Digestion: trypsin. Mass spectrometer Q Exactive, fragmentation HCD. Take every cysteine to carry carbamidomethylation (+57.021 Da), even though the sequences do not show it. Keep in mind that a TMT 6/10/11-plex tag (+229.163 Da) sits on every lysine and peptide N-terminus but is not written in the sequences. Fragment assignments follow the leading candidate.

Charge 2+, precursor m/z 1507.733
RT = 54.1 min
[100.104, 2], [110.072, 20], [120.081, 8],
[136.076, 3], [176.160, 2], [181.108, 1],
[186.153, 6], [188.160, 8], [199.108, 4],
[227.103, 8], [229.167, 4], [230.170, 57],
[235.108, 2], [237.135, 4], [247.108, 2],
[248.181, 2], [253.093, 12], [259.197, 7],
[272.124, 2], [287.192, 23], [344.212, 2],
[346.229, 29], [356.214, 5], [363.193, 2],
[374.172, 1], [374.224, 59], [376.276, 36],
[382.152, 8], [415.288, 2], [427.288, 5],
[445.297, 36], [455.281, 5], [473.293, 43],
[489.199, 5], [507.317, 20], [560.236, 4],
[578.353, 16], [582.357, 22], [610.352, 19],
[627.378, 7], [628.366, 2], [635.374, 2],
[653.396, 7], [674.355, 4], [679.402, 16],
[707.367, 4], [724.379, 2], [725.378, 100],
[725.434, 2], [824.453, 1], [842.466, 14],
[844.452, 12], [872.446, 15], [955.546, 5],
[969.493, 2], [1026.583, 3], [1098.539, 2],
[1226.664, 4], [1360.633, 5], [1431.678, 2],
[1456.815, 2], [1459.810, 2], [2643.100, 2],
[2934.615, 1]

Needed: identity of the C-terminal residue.
Lysine [K].

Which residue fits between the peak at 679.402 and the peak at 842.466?
Measured gap 163.064 versus residue mass 163.063: a match to tyrosine (Y).

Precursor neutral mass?
A neutral mass of 3013.451 Da follows from (m/z − 1.00728) × 2.

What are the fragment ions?
imm. H = 110.072, imm. F = 120.081, imm. Y = 136.076, internal PE-CO = 199.108, internal PE = 227.103, cleaved tag = 230.170, internal VH = 237.135, internal HD = 253.093, a1 = 259.197, internal AEA = 272.124, b1 = 287.192, a2 = 346.229, b2-H2O = 356.214, internal FPE = 374.172, b2 = 374.224, y1 = 376.276, a3 = 445.297, b3-H2O = 455.281, b3 = 473.293, internal DFPE = 489.199, y2 = 507.317, internal PEFDA = 560.236, y3 = 578.353, a4 = 582.357, b4 = 610.352, y4 = 679.402, b5-H2O = 707.367, b5 = 725.378, y5-H2O = 824.453, y5 = 842.466, a6 = 844.452, b6 = 872.446, y6 = 955.546, b7 = 969.493, y7 = 1026.583, b8 = 1098.539, y9 = 1226.664, b10 = 1360.633, b11 = 1431.678

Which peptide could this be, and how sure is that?
GSVHDFPEFDANQDAEALYTAMK (secure, 99%)

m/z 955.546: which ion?
You are looking at y6 at m/z 955.546, which corresponds to the last 6 residues (LYTAMK), charge 1+.

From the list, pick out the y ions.
y1, y2, y3, y4, y5, y6, y7 and y9.

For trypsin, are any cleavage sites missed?
None present.

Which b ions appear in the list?
b1, b2, b3, b4, b5, b6, b7, b8, b10 and b11.